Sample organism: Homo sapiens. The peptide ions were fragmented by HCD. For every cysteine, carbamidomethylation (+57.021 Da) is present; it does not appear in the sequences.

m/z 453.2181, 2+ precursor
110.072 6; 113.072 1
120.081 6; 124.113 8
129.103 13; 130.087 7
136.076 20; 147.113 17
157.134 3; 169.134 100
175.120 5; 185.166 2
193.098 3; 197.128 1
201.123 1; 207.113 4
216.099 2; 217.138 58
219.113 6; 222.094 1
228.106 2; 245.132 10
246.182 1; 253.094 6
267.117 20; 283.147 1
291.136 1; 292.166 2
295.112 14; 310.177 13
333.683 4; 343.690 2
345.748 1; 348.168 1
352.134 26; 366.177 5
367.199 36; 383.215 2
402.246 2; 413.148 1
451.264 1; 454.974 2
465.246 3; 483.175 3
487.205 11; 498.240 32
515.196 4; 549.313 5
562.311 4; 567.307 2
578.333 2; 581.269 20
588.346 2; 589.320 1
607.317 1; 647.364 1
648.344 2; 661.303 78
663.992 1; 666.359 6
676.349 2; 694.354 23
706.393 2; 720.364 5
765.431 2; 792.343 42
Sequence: LMYMGYK
Confidence in the match: confident
Modifications: none; Calculated mass: 904.4187 Da; Intensity explained: 59%; Cleavages seen: 6 of 6; Source protein: Decapping and exoribonuclease protein (DXO, O77932); Protein positions: 184-190; Protein's organism: Homo sapiens
Marked peaks:
129.103: y1-H2O
130.087: y1-NH3
136.076: imm Y
147.113: y1
217.138: a2
245.132: b2
267.117: internal MY-CO
292.166: y2-H2O
295.112: internal MY
310.177: y2
352.134: internal YMG
367.199: y3
483.175: internal MYMG
498.240: y4
515.196: internal YMGY
661.303: y5
792.343: y6